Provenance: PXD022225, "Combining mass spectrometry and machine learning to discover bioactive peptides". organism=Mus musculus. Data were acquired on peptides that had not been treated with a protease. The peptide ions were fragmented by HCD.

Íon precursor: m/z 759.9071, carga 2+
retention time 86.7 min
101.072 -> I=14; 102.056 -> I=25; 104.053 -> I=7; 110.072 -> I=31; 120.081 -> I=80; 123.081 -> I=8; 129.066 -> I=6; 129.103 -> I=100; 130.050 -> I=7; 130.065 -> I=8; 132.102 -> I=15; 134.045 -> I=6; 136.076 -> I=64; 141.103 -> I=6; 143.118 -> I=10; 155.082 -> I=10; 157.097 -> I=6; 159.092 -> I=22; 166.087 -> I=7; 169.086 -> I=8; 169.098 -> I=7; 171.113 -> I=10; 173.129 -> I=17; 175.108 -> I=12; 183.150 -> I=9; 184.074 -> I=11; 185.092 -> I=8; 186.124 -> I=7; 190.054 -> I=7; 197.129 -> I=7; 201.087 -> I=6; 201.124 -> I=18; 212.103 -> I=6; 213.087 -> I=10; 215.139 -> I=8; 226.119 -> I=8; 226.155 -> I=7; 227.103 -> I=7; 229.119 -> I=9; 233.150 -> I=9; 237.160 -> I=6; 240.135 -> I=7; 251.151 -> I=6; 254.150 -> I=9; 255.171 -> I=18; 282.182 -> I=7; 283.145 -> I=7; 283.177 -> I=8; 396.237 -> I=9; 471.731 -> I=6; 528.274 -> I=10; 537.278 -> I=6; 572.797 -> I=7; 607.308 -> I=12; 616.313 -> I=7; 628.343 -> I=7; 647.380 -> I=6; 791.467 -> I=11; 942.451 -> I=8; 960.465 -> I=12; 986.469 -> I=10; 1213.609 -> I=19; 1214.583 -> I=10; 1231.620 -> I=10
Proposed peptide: KGLGSDLDSSLASLVG (fairly confident)
Chemical formula: C64H111N17O25 | Monoisotopic mass: 1517.7937 Da | Precursor error: +3.9 ppm | Share of listed intensity explained: 18% | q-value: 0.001 | Protein match: Clathrin coat assembly protein AP180 (Snap91, Q61548) | Position in protein: 749-764 | Species: Mus musculus | Precursor neutral mass: 1517.800 Da
Fragment ions: 1213.609 -> b13-H2O; 607.308 -> b13-H2O²⁺; 960.465 -> b10; 175.108 -> y2; 1214.583 -> b13-NH3; 528.274 -> b11-H2O²⁺; 1231.620 -> b13; 942.451 -> b10-H2O; 616.313 -> b13²⁺; 169.098 -> b2-NH3; 186.124 -> b2; 282.182 -> b3-NH3; 572.797 -> b12²⁺; 537.278 -> b11²⁺; 471.731 -> b10-H2O²⁺; 157.097 -> y2-H2O